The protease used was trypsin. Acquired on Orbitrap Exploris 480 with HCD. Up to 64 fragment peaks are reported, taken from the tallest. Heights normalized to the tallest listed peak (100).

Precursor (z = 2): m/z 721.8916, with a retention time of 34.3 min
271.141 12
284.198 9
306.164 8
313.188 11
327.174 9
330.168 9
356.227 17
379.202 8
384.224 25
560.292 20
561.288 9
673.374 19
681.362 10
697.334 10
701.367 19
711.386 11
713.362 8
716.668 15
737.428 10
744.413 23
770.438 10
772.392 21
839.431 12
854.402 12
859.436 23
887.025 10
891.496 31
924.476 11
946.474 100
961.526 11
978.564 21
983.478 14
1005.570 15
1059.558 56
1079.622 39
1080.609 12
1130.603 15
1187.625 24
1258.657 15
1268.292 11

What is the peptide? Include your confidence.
{"ALAGAISDAIQAWR": "99%"}

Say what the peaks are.
mz,ion
560.292,y4
673.374,y5
744.413,y6
859.436,y7
946.474,y8
1059.558,y9
1130.603,y10
1187.625,y11
1258.657,y12
313.188,b4
384.224,b5
681.362,b8-18
356.227,a5

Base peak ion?
The annotation at m/z 946.474 is y8, which stands for the last 8 residues (SDAIQAWR), charge 1+.

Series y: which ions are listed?
y4, y5, y6, y7, y8, y9, y10, y11 and y12.